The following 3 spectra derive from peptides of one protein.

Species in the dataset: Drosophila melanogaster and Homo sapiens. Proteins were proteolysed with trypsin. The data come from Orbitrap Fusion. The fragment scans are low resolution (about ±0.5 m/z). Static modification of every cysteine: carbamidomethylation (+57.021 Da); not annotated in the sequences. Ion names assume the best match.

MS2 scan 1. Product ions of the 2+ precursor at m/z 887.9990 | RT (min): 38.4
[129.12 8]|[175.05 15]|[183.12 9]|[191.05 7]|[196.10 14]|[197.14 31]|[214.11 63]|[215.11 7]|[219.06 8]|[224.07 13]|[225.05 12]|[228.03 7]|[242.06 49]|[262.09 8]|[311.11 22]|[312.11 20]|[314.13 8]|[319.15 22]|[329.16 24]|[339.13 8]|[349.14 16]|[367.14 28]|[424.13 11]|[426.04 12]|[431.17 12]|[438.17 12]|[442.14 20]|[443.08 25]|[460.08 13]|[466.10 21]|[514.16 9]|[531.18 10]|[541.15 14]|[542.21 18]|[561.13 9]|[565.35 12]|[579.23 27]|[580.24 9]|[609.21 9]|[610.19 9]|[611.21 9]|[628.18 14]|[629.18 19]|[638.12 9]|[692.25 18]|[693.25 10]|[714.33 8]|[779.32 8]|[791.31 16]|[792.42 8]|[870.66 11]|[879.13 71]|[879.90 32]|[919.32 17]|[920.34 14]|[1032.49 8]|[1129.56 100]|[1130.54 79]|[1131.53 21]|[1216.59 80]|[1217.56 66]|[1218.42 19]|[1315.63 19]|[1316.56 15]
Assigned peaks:
* 175.05 = y_1+
* 262.09 = y_2+
* 319.15 = y_3+
* 466.10 = y_4+
* 579.23 = y_5+
* 692.25 = y_6+
* 791.31 = y_7+
* 919.32 = y_8+
* 1032.49 = y_9+
* 1129.56 = y_10+
* 565.35 = y_10++
* 1216.59 = y_11+
* 1315.63 = y_12+
* 242.06 = b_2+
* 329.16 = b_3+
* 460.08 = b_4+
* 224.07 = b_2-H2O+
* 311.11 = b_3-H2O+
* 442.14 = b_4-H2O+
* 443.08 = b_4-NH3+
* 541.15 = b_5-H2O+
* 542.21 = b_5-NH3+
* 628.18 = b_6-H2O+
* 629.18 = b_6-NH3+
* 214.11 = a_2+
* 531.18 = a_5+
* 879.13 = p-H2O++
* 580.24 = y_5+ isotope
* 693.25 = y_6+ isotope
* 792.42 = y_7+ isotope
* 1130.54 = y_10+ isotope
* 1217.56 = y_11+ isotope
* 1316.56 = y_12+ isotope
Rank 1: QLSMVSPLQVILFGSR - confident, 99%

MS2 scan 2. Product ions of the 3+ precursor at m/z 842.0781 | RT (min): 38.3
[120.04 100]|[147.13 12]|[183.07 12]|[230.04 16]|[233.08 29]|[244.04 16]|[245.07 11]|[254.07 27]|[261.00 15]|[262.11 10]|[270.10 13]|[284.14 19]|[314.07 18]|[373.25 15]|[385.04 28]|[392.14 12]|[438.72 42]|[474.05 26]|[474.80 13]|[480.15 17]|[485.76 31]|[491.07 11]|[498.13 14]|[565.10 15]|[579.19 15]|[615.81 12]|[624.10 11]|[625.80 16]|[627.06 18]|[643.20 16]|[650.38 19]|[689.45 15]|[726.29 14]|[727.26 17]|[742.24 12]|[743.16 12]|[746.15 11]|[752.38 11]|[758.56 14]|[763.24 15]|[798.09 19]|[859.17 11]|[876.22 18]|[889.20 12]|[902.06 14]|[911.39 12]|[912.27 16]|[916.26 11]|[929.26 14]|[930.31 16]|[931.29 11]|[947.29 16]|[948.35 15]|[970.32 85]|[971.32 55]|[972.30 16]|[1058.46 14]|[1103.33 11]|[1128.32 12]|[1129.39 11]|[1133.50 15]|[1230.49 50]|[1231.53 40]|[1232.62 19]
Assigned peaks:
* 147.13 = y_1+
* 480.15 = y_4+
* 579.19 = y_5+
* 726.29 = y_6+
* 970.32 = y_8+
* 485.76 = y_8++
* 1133.50 = y_9+
* 1230.49 = y_10+
* 615.81 = y_10++
* 689.45 = y_11++
* 763.24 = b_7+
* 876.22 = b_8+
* 438.72 = b_8++
* 947.29 = b_9+
* 270.10 = b_3-H2O+
* 385.04 = b_4-NH3+
* 746.15 = b_7-NH3+
* 859.17 = b_8-NH3+
* 930.31 = b_9-NH3+
* 120.04 = imm F
* 931.29 = b_9-NH3+ isotope
* 971.32 = y_8+ isotope
* 1231.53 = y_10+ isotope
Rank 1: TSVNCSNLAVTFPYPFFVFGEK - confident, 99%

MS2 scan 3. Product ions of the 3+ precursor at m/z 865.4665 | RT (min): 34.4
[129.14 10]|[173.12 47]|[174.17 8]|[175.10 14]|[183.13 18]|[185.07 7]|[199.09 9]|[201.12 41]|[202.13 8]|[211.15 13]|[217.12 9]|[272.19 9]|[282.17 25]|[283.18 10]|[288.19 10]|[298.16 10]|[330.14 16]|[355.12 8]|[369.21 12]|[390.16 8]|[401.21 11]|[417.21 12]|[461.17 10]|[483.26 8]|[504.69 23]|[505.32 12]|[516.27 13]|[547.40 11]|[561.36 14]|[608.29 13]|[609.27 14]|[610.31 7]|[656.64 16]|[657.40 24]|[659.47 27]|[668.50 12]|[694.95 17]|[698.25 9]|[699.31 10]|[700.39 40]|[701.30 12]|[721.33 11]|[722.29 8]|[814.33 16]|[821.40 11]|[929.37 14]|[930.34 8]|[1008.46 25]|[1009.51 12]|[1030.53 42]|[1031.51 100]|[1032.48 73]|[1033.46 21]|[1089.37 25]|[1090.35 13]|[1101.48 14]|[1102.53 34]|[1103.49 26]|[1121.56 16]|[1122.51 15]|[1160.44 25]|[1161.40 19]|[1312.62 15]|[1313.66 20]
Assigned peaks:
* 175.10 = y_1+
* 288.19 = y_2+
* 401.21 = y_3+
* 201.12 = y_3++
* 516.27 = y_4+
* 700.39 = y_6+
* 814.33 = y_7+
* 929.37 = y_8+
* 1089.37 = y_9+
* 1160.44 = y_10+
* 355.12 = b_4+
* 483.26 = b_5+
* 1008.46 = b_10+
* 504.69 = b_10++
* 1121.56 = b_11+
* 561.36 = b_11++
* 668.50 = b_13++
* 659.47 = b_13-H2O++
* 1031.51 = b_20-NH3++ or b_20-H2O++
* 701.30 = y_6+ isotope
* 930.34 = y_8+ isotope
* 1009.51 = b_10+ isotope
* 1090.35 = y_9+ isotope
* 1161.40 = y_10+ isotope
Rank 1: IGALKPALEDLITVACDNPSDILR - confident, 99%

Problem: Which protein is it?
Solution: Dosage compensation regulator mle (mle, P24785, Drosophila melanogaster).

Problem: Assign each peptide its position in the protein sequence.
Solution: TSVNCSNLAVTFPYPFFVFGEK (1034-1055), QLSMVSPLQVILFGSR (1065-1080), IGALKPALEDLITVACDNPSDILR (1108-1131).

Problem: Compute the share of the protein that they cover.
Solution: They account for 62 of the protein's 1293 residues (5%).